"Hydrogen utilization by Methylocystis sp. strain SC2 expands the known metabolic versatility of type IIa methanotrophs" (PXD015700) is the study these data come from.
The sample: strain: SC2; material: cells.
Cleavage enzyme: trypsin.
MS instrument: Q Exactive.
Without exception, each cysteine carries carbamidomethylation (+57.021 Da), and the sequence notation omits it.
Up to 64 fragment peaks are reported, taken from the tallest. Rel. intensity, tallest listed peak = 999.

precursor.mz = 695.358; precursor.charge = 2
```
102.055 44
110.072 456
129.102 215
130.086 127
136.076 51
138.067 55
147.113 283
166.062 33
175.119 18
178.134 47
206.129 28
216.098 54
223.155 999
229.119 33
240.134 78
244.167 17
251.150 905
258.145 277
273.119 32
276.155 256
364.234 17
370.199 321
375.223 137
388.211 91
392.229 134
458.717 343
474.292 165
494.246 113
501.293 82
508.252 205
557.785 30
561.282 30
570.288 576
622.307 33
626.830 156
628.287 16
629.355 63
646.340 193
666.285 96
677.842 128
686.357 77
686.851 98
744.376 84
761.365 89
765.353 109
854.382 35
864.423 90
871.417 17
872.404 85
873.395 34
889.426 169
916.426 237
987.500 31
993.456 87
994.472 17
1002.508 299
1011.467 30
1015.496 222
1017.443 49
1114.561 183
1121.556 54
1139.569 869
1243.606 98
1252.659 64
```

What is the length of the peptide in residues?
The peptide has 12 residues.

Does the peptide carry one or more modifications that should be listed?
Negative.

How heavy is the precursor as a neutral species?
1388.701 Da, which is the difference m/z − 1.00728 multiplied by 2.

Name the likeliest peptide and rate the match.
HIHLQDGDVVEK, 99%

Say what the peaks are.
m/z 102.055: imm(E)
m/z 110.072: imm(H)
m/z 129.102: y1-H2O
m/z 130.086: y1-NH3
m/z 147.113: y1
m/z 223.155: a2
m/z 229.119: internal VE
m/z 251.150: b2
m/z 258.145: y2-H2O
m/z 276.155: y2
m/z 364.234: internal IHL
m/z 370.199: b3-H2O
m/z 375.223: y3
m/z 388.211: b3
m/z 458.717: b8(2+)
m/z 474.292: y4
m/z 501.293: b4
m/z 508.252: b9(2+)
m/z 557.785: b10(2+)
m/z 561.282: y10-H2O(2+)
m/z 570.288: y10(2+)
m/z 622.307: b11(2+)
m/z 626.830: y11(2+)
m/z 629.355: b5
m/z 646.340: y6
m/z 686.357: precursor-H2O(2+)
m/z 686.851: precursor-NH3(2+)
m/z 744.376: b6
m/z 761.365: y7
m/z 871.417: y8-H2O
m/z 872.404: y8-NH3
m/z 889.426: y8
m/z 916.426: b8
m/z 987.500: a9
m/z 1002.508: y9
m/z 1015.496: b9
m/z 1114.561: b10
m/z 1121.556: y10-H2O
m/z 1139.569: y10
m/z 1243.606: b11
m/z 1252.659: y11

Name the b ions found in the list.
b2, b3, b4, b5, b6, b8, b9, b10 and b11.

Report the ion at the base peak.
mz=223.155; ion=a2; description=the first 2 residues (HI), charge 1+, minus CO